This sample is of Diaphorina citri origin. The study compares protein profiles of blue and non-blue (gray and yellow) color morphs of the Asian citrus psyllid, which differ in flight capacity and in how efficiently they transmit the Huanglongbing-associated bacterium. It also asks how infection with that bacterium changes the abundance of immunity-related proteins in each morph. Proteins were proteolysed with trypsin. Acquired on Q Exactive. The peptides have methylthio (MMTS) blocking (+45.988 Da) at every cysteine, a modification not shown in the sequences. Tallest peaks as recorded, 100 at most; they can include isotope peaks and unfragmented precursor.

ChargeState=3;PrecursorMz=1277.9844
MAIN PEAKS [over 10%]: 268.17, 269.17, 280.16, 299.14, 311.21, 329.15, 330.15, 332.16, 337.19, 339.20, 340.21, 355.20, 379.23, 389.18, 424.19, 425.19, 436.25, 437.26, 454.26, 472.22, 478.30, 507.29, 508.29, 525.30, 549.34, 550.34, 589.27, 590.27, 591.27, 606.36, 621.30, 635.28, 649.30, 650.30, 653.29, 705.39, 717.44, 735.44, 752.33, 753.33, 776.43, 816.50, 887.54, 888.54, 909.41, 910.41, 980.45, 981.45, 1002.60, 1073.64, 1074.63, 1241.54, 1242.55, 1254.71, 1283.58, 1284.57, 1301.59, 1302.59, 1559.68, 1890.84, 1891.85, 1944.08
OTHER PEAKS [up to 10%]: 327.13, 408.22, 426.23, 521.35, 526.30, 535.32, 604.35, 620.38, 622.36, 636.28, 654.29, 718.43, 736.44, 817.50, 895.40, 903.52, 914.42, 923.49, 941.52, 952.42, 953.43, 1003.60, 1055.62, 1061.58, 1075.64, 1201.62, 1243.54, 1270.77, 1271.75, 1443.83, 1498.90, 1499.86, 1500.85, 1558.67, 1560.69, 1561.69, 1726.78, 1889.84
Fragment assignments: 329.15 = y(2), 589.27 = y(4), 752.33 = y(5), 981.45 = y(8), 1241.54 = y(10), 1558.67 = y(13), 1889.84 = y(16), 355.20 = b(4), 454.26 = b(5), 525.30 = b(6), 622.36 = b(7), 735.44 = b(8), 903.52 = b(10), 1002.60 = b(11), 1073.64 = b(12), 337.19 = b(4)-H2O, 436.25 = b(5)-H2O, 507.29 = b(6)-H2O, 604.35 = b(7)-H2O, 717.44 = b(8)-H2O, 1055.62 = b(12)-H2O, 268.17 = internal VPA, 332.16 = internal PYA, 339.20 = internal PAVA, 379.23 = internal APLP, 389.18 = internal PYAG, 424.19 = internal YPY, 426.23 = internal PVATG, 478.30 = internal PLPAV, 535.32 = internal PAVAPV, 549.34 = internal PAVAPL, 649.30 = internal PYAGPY, 653.29 = internal PYAGTY, 269.17 = internal VPA isotope, 330.15 = y(2) isotope, 340.21 = internal PAVA isotope, 425.19 = internal YPY isotope, 437.26 = b(5)-H2O isotope, 508.29 = b(6)-H2O isotope, 526.30 = b(6) isotope, 550.34 = internal PAVAPL isotope, 590.27 = y(4) isotope, 591.27 = y(4) 2nd isotope, 650.30 = internal PYAGPY isotope, 736.44 = b(8) isotope, 753.33 = y(5) isotope, 1003.60 = b(11) isotope, 1074.63 = b(12) isotope, 1075.64 = b(12) 2nd isotope, 1242.55 = y(10) isotope, 1559.68 = y(13) isotope, 1560.69 = y(13) 2nd isotope, 1561.69 = y(13) 3rd isotope
Call: SVPAVAPLPAVAPVATGPVTFPYAGPYPYAGTYPYYF
Assignment confidence: 90%
Could also be: -
Modifications: none; Theoretical neutral mass: 3830.9276 Da; Error: +1.0 ppm; Explained intensity: 66%; Cleavages seen: 15 of 36; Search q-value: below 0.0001